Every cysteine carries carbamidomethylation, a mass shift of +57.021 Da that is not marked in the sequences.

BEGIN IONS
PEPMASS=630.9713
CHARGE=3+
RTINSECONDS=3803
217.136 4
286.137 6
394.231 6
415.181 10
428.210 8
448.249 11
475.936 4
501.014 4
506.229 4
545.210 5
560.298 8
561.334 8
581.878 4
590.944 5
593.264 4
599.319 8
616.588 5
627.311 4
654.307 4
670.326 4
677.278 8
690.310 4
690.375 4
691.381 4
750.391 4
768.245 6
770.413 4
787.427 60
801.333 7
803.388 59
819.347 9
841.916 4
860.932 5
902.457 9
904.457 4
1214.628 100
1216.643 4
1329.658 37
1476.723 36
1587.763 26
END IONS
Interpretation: DGLEFDPSKDPELSVSR (prob. 99%)
Modified residues: none | Theoretical neutral mass: 1889.9007 Da | Mass error: -4.6 ppm | Share of listed intensity explained: 76% | Bonds covered: 9 of 16 | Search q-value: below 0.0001 | Neutral mass: 1889.892 Da | Order not shown by the fragments: D1-L3, P7-K9, S14-R17
Identified fragments: 286.137 = b3+, 415.181 = b4+, 428.210 = internal DPSK, 448.249 = y4+, 561.334 = y5+, 654.307 = internal PSKDPE, 677.278 = b6+, 690.375 = y6+, 787.427 = y7+, 803.388 = y14++, 902.457 = y8+, 1214.628 = y11+, 1329.658 = y12+, 1476.723 = y13+, 1587.763 = y14-H2O+

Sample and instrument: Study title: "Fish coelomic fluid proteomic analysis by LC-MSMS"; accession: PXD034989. The proteins underwent trypsin digestion. Instrument: timsTOF Pro.